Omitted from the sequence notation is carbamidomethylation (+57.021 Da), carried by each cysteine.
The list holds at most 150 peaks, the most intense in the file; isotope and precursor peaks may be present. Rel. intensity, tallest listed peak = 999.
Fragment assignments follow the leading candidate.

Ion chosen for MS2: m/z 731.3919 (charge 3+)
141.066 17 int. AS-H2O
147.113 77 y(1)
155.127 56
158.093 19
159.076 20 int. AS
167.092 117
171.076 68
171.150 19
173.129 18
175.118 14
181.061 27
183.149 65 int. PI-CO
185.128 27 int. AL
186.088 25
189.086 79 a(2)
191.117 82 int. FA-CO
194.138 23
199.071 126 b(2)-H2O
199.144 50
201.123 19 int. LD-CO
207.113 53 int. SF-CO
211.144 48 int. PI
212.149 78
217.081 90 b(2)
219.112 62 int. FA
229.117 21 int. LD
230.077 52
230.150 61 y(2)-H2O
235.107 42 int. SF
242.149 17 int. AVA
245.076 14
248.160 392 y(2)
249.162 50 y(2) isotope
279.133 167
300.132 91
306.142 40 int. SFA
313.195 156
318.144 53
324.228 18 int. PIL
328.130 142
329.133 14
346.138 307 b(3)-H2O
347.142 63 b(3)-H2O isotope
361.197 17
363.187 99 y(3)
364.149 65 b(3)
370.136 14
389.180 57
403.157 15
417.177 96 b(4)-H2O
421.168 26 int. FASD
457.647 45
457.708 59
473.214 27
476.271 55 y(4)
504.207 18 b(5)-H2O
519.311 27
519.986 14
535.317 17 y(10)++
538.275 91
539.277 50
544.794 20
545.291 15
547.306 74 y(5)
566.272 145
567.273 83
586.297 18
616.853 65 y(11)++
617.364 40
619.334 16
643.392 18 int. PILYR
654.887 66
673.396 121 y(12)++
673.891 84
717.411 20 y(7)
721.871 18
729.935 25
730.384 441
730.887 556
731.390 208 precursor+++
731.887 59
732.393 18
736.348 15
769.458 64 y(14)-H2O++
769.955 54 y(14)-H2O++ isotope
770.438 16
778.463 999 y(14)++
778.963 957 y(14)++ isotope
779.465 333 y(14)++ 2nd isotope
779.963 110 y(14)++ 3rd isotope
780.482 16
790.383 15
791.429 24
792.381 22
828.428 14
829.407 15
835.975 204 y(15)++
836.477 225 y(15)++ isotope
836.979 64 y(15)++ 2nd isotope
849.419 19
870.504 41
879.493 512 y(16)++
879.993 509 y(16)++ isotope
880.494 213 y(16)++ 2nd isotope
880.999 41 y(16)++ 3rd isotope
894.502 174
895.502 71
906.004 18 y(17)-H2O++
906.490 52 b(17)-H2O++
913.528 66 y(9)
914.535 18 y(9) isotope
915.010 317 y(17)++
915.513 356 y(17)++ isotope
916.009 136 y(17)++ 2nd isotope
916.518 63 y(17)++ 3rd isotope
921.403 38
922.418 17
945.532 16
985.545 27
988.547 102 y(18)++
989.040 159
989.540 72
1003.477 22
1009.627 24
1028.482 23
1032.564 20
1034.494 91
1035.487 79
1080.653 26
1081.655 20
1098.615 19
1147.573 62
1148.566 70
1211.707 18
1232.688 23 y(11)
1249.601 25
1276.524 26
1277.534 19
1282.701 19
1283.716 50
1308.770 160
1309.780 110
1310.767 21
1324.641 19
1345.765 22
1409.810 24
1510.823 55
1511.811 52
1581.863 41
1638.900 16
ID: ESFASDPILYRPVAVALDTK 99%
Mass error: +0.6 ppm; Protein: Pyruvate kinase PKM (PKM, P14618); Protein positions: 96-115; Precursor neutral mass: 2191.154 Da

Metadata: In terms of species, the sample is from Homo sapiens. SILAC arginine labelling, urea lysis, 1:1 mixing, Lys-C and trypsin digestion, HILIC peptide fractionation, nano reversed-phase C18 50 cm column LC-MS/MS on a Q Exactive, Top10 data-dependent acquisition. The sample: strain: U2OS; material: whole cell lysate; method: SILAC (light vs heavy arginine), Q Exactive Top10 DDA. The technique used to fragment the peptides was HCD.